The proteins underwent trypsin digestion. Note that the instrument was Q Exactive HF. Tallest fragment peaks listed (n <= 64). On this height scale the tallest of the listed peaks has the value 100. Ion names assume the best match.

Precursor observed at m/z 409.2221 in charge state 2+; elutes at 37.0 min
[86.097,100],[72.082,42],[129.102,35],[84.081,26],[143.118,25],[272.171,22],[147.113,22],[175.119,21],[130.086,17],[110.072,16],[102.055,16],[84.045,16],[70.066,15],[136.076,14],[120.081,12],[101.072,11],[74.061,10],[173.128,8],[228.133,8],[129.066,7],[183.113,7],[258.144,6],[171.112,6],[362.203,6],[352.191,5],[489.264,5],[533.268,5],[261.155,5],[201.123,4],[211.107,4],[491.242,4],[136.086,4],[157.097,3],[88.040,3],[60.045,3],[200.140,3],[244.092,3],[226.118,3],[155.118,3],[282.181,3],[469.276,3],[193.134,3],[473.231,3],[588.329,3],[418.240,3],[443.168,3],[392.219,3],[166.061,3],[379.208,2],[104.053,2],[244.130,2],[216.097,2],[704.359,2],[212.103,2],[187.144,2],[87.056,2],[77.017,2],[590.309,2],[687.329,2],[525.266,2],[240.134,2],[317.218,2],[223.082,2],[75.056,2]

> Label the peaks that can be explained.
- 72.082: immonium V
- 74.061: immonium T
- 84.045: immonium E-H2O
- 84.081: immonium K-NH3
- 86.097: immonium L/I
- 87.056: immonium N
- 102.055: immonium E
- 129.102: y1-H2O+
- 130.086: y1-NH3+
- 147.113: y1+
- 200.140: a2+
- 211.107: b2-NH3+
- 228.133: b2+
- 244.130: y2-NH3+
- 261.155: y2+
- 362.203: y3+
- 473.231: y4-H2O+
- 491.242: y4+
- 590.309: y5+
- 687.329: y6-NH3+
- 704.359: y6+

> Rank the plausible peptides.
LNVETNK
How sure: 0.90
Also possible: -

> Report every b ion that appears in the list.
b2.

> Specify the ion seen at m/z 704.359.
The signal at m/z 704.359 is annotated y6+: the last 6 residues (NVETNK), charge 1+.

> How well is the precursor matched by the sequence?
That is an error of -5.5 ppm, since the calculated m/z is 409.2243.